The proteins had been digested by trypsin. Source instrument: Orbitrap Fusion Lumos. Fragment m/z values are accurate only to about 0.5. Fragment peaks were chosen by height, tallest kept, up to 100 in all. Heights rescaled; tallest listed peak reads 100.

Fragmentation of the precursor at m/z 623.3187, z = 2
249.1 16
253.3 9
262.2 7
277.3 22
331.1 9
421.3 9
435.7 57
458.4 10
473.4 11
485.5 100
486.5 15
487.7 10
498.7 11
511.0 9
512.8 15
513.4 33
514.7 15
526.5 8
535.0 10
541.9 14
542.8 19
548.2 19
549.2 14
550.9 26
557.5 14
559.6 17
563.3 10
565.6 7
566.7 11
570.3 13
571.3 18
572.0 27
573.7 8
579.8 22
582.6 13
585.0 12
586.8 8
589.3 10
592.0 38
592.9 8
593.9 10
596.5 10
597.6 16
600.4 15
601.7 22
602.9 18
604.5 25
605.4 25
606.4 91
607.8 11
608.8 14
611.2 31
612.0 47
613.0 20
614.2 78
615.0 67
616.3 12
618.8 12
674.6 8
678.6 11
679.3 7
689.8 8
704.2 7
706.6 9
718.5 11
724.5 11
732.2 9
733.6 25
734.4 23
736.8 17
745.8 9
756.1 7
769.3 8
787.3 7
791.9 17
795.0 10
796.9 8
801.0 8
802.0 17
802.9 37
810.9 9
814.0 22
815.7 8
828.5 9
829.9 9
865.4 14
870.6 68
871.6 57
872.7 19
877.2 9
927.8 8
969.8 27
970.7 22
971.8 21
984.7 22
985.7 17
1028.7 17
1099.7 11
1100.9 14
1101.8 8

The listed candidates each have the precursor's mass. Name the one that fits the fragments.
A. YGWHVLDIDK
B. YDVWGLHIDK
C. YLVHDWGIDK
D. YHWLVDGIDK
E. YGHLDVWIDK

(C)
Matches among the b and y ions: 9 for A, 8 for B, 14 for C, 10 for D and 8 for E.

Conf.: confident
What each peak is:
y_2 262.2
y_6 733.6
y_7 870.6
y_7^2 435.7
y_8 969.8
b_2 277.3
b_4 513.4
b_8 984.7
b_9 1099.7
y_8^2 or a_4 485.5
precursor-H2O^2 614.2
b_8 iso1 985.7